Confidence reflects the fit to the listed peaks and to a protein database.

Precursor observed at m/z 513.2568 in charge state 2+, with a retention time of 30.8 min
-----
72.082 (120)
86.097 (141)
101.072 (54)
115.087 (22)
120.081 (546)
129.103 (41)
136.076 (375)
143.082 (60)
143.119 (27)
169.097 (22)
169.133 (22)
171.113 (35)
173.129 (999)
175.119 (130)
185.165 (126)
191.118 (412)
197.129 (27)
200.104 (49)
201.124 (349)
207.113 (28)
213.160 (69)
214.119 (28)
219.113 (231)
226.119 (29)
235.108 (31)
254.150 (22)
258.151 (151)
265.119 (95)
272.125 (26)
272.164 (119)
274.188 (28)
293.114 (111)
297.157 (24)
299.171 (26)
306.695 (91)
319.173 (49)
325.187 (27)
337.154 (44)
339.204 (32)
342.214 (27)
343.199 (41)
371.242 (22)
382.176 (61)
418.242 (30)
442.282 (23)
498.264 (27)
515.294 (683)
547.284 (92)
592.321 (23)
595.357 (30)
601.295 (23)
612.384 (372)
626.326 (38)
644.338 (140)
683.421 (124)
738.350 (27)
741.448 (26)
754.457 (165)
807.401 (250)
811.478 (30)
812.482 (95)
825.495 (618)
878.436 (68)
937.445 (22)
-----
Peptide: FAYEPVSGR
Confidence in the match: 0.99
Close rivals: n/a
Modified residues: none; Chemical formula: C47H68N12O14; Precursor error: +1.2 ppm; Matched intensity: 46%; Bonds covered: 7 of 8; Protein match: DUF35 domain-containing protein (FRAAL0408, Q0RTL5); Protein positions: 41-49; Order not shown by the fragments: S7-G8
Peak annotations:
-----
72.082 (120) imm V
86.097 (141) unknown
101.072 (54) unknown
115.087 (22) unknown
120.081 (546) imm F
129.103 (41) unknown
136.076 (375) imm Y
143.082 (60) unknown
143.119 (27) unknown
169.097 (22) unknown
169.133 (22) internal PV-CO
171.113 (35) unknown
173.129 (999) unknown
175.119 (130) y1
185.165 (126) unknown
191.118 (412) a2
197.129 (27) internal PV
200.104 (49) unknown
201.124 (349) unknown
207.113 (28) internal AY-CO
213.160 (69) unknown
214.119 (28) unknown
219.113 (231) b2
226.119 (29) unknown
235.108 (31) internal AY
254.150 (22) unknown
258.151 (151) y5²⁺
265.119 (95) internal YE-CO
272.125 (26) unknown
272.164 (119) unknown
274.188 (28) unknown
293.114 (111) internal YE
297.157 (24) unknown
299.171 (26) unknown
306.695 (91) unknown
319.173 (49) y3
325.187 (27) unknown
337.154 (44) unknown
339.204 (32) unknown
342.214 (27) unknown
343.199 (41) unknown
371.242 (22) unknown
382.176 (61) b3
418.242 (30) y4
442.282 (23) unknown
498.264 (27) y5-NH3
515.294 (683) y5
547.284 (92) unknown
592.321 (23) unknown
595.357 (30) unknown
601.295 (23) unknown
612.384 (372) unknown
626.326 (38) y6-H2O
644.338 (140) y6
683.421 (124) unknown
738.350 (27) unknown
741.448 (26) unknown
754.457 (165) unknown
807.401 (250) y7
811.478 (30) unknown
812.482 (95) unknown
825.495 (618) unknown
878.436 (68) y8
937.445 (22) unknown
-----
Likely also present: TVAAAPQLVR (2+, m/z 513.31): b2 201.124, y2 274.188, b4 343.199, y5 612.384, y6 683.421, y7 754.457, y8 825.495

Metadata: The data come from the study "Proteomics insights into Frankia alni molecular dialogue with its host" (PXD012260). Source organism: Frankia alni ACN14a. Conditions of this sample: strain: ACN14a. Digest: trypsin. What were the spectra measured on? Q Exactive.